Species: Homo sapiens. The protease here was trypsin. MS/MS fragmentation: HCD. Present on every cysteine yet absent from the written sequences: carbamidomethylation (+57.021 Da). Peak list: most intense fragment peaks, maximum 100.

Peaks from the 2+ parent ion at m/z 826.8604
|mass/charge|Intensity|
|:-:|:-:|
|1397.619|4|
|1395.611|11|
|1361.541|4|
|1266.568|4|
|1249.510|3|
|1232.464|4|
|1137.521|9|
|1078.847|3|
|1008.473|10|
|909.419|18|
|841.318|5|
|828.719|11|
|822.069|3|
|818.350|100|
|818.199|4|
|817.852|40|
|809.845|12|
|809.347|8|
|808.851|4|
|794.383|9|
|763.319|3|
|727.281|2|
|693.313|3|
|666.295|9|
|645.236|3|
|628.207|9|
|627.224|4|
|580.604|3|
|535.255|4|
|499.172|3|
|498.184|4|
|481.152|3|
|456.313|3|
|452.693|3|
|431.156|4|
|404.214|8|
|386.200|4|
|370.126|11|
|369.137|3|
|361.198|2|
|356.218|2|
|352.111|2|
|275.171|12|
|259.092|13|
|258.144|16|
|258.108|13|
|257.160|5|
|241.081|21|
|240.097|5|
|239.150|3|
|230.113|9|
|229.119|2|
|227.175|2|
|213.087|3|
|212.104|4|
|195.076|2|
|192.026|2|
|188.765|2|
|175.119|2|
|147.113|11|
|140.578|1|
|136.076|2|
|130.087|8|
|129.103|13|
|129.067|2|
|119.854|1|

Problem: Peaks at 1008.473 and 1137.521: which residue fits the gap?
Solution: The spacing comes out at 129.048. That corresponds to glutamate (E), residue mass 129.043.

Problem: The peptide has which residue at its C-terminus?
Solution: K (lysine).

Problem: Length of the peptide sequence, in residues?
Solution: 13 residues long.

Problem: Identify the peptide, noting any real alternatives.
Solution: QEEEEVDKMMEQK
Conf.: confident

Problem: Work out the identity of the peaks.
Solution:
147.113 y1
275.171 y2
404.214 y3
535.255 y4
666.295 y5
794.383 y6
909.419 y7
1008.473 y8
1137.521 y9
1266.568 y10
1395.611 y11
258.108 b2
645.236 b5
1249.510 b10
129.103 y1-H2O
130.087 y1-NH3
257.160 y2-H2O
258.144 y2-NH3
386.200 y3-H2O
240.097 b2-H2O
241.081 b2-NH3
369.137 b3-H2O
370.126 b3-NH3
498.184 b4-H2O
499.172 b4-NH3
627.224 b5-H2O
628.207 b5-NH3
727.281 b6-NH3
841.318 b7-H2O
230.113 a2
817.852 precursor-H2O 2+
818.350 precursor-NH3 2+
229.119 internal EV
259.092 internal EE

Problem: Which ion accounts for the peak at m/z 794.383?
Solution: m/z 794.383: y6, the last 6 residues (KMMEQK), charge 1+.

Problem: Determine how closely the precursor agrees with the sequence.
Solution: With a calculated m/z of 826.8607, the error comes to -0.4 ppm.

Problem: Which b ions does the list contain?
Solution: b2, b5 and b10.

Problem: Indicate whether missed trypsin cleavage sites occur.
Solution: The count is 1, after K8.